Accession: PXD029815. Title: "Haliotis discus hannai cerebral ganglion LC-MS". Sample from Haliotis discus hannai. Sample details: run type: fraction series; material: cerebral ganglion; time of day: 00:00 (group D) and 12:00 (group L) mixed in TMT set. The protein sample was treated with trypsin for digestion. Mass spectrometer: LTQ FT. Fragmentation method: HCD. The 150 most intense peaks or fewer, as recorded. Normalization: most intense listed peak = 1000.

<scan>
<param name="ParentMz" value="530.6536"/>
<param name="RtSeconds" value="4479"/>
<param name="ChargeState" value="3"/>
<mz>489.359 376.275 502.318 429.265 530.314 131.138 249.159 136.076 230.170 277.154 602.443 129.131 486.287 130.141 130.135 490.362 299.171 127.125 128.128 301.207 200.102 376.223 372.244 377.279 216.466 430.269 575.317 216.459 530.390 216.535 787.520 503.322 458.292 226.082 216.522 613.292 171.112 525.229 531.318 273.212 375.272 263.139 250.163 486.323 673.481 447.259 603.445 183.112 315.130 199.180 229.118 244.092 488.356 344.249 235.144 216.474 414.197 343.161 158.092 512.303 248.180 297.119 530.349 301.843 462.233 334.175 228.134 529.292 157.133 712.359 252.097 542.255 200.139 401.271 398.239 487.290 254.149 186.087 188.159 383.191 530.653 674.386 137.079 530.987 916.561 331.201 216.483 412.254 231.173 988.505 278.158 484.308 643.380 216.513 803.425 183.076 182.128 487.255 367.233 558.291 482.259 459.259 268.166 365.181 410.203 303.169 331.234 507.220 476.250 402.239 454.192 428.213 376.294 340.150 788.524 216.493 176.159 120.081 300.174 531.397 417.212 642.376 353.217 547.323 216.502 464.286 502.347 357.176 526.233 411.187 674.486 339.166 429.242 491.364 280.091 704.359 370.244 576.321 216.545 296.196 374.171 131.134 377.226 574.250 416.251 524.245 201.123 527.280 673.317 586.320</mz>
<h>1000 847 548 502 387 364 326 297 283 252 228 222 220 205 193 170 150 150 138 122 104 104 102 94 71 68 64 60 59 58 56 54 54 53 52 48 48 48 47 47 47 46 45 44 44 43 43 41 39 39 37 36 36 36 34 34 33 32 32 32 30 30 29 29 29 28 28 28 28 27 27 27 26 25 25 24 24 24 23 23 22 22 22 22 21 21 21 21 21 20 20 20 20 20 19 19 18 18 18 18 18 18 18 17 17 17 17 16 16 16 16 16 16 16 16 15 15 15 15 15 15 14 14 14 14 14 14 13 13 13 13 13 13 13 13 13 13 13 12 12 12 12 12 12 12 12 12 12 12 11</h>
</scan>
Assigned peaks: 127.13 [tag reporter], 128.13 [tag reporter], 129.13 [tag reporter], 130.14 [tag reporter], 130.14 [tag reporter], 131.13 [tag reporter], 131.14 [tag reporter], 136.08 [immonium Y], 137.08 [immonium Y isotope], 158.09 [NA-28 internal], 171.11 [VA internal], 186.09 [NA internal], 200.10 [AQ internal], 200.14 [QV-28 internal], 201.12 [VE-28 internal], 226.08 [EN-18 internal], 228.13 [QV internal], 229.12 [VE internal], 230.17 [tag ion], 231.17 [tag ion isotope], 235.14 [YV-28 internal], 244.09 [EN internal], 249.16 [a2], 250.16 [a2 isotope], 263.14 [YV internal], 277.15 [b2], 278.16 [b2 isotope], 297.12 [ENA-18 internal], 299.17 [VAQ internal], 300.17 [VAQ internal isotope], 315.13 [ENA internal], 334.18 [YVA internal], 339.17 [QVE-18 internal], 343.16 [VEN internal], 357.18 [QVE internal], 376.22 [b3], 376.28 [y1], 377.23 [b3 isotope], 377.28 [y1 isotope], 398.24 [VAQV internal], 412.25 [NALL internal], 414.20 [VENA internal], 428.21 [AQVE internal], 447.26 [b4], 462.23 [YVAQ internal], 489.36 [y2], 490.36 [y2 isotope], 491.36 [y2 2nd isotope], 530.65 [precursor^3], 530.99 [precursor^3 isotope], 547.32 [a5], 558.29 [b5-17], 575.32 [b5], 576.32 [b5 isotope], 602.44 [y3], 603.45 [y3 isotope], 673.48 [y4], 674.39 [b6], 674.49 [y4 isotope], 787.52 [y5], 788.52 [y5 isotope], 803.43 [b7], 916.56 [y6], 988.51 [b9]
Putative peptide: LYVAQVENALLK(+229.16)
ID confidence: near certain, 99%
Other contenders: n/a
Modifications: a TMT 6/10/11-plex tag on K12 | Calculated mass: 1588.9391 Da | Mass error: -0.1 ppm | Intensity explained: 62% | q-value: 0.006 | Neutral mass: 1588.939 Da